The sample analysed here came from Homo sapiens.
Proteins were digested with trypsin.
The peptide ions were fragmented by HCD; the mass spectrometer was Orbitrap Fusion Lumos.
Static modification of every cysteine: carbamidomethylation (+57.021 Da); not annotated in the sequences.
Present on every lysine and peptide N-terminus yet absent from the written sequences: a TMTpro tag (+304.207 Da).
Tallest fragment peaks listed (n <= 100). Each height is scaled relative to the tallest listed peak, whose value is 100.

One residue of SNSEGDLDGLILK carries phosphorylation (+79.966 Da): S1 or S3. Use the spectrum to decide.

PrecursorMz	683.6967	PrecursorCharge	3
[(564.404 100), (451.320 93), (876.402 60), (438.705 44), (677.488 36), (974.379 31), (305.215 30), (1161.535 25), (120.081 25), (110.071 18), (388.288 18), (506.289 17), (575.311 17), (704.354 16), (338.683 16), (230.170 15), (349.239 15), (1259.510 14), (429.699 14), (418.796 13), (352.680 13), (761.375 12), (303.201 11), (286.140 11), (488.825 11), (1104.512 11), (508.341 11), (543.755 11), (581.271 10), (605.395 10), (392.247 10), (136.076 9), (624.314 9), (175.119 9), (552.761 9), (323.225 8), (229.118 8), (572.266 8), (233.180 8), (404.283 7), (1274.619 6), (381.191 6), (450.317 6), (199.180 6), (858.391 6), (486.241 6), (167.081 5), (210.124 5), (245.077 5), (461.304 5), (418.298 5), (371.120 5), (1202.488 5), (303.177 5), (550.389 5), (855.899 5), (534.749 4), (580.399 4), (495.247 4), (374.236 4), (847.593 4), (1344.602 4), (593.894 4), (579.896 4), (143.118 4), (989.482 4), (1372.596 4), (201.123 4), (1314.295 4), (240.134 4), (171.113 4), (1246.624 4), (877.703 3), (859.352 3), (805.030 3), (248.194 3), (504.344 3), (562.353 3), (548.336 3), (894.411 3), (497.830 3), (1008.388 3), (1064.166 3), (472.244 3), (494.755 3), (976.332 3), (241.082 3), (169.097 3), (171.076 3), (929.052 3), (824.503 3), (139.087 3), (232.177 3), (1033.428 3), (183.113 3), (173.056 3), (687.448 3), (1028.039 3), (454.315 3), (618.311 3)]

What is seen for b1 at 392.247 and b2 at 506.289 fits S3 and does not fit S1. Position of the modification: S3. Written out: SNS[+79.9663]EGDLDGLILK.

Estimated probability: 99%
Peak assignments: 451.32 is y1, 564.40 is y2, 677.49 is y3, 847.59 is y5, 392.25 is b1, 506.29 is b2, 859.35 is b5, 974.38 is b6, 1202.49 is b8, 1259.51 is b9, 1372.60 is b10, 575.31 is b3-H3PO4, 704.35 is b4-H3PO4, 761.38 is b5-H3PO4, 876.40 is b6-H3PO4, 989.48 is b7-H3PO4, 1104.51 is b8-H3PO4, 1161.54 is b9-H3PO4, 1274.62 is b10-H3PO4, 1344.60 is a10, 143.12 is GL-CO internal, 171.11 is GL internal, 173.06 is GD internal, 201.12 is DL-CO internal, 229.12 is DL internal, 286.14 is GDL internal, 305.22 is intact tag